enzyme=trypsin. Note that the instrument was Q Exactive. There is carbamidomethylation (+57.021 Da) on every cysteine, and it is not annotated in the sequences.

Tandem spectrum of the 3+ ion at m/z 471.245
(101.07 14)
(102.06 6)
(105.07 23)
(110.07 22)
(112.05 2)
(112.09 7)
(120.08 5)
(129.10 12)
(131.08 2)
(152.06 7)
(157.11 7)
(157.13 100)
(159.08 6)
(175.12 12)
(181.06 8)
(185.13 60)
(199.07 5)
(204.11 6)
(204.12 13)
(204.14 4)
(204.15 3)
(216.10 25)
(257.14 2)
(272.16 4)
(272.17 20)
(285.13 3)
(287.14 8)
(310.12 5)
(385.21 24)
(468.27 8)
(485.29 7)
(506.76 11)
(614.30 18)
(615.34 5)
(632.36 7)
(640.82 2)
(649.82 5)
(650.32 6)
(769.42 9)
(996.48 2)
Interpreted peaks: 175.12 [y(1)]; 272.17 [y(2)]; 485.29 [y(4)]; 632.36 [y(5)]; 769.42 [y(6)]; 385.21 [y(6)++]; 506.76 [y(9)++]; 614.30 [y(11)++]; 649.82 [y(12)++]; 185.13 [b(2)]; 272.16 [b(3)]; 157.11 [y(1)-H2O]; 468.27 [y(4)-NH3]; 615.34 [y(5)-NH3]; 640.82 [y(12)-H2O++]; 157.13 [a(2)]; 131.08 [int. AS-CO]; 159.08 [int. AS]; 216.10 [int. SQ]; 257.14 [int. HF-CO]; 285.13 [int. HF]; 287.14 [int. ASQ]; 310.12 [int. GDH]; 101.07 [Imm-Q]; 110.07 [Imm-H]; 112.09 [Imm-R-NH3]; 120.08 [Imm-F]; 650.32 [y(12)++ isotope]
Best match: LASQAGDHFGRPR - 99%
PTMs: none | Calculated monoisotopic mass: 1410.7116 Da | Intensity explained: 81% | Backbone bonds with an ion: 9 of 12 | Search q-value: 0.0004 | Precursor neutral mass: 1410.713 Da | Order not shown by the fragments: A5-D7, G10-R11